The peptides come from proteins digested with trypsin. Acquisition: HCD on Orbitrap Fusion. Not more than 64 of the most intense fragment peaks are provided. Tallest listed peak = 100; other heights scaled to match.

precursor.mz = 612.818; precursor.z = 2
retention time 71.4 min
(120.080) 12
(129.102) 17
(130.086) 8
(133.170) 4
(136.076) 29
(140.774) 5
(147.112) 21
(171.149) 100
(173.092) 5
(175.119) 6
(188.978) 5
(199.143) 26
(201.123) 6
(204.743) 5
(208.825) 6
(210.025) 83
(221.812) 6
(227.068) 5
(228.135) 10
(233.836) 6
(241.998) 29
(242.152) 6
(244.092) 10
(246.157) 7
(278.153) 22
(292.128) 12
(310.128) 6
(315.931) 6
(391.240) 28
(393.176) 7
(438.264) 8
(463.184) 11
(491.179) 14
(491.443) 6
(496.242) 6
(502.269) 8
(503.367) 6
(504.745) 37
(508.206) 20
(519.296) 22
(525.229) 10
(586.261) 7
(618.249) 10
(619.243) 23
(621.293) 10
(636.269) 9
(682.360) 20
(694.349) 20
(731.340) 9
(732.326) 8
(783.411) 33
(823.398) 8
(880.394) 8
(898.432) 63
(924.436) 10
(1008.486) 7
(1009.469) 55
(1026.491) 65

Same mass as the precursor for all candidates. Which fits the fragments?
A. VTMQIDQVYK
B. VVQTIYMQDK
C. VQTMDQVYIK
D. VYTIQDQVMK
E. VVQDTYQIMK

E

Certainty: very strong
Fragment ions:
mz,ion
129.102,y1-18
130.086,y1-17
136.076,immonium Y
147.112,y1
171.149,a2
199.143,b2
228.135,internal VQ
244.092,internal QD
278.153,y2
292.128,internal YQ
391.240,y3
393.176,internal TYQ
502.269,y4-17
504.745,y8-18^2
508.206,internal QDTY
519.296,y4
682.360,y5
783.411,y6
898.432,y7
1008.486,y8-18
1009.469,y8-17
1026.491,y8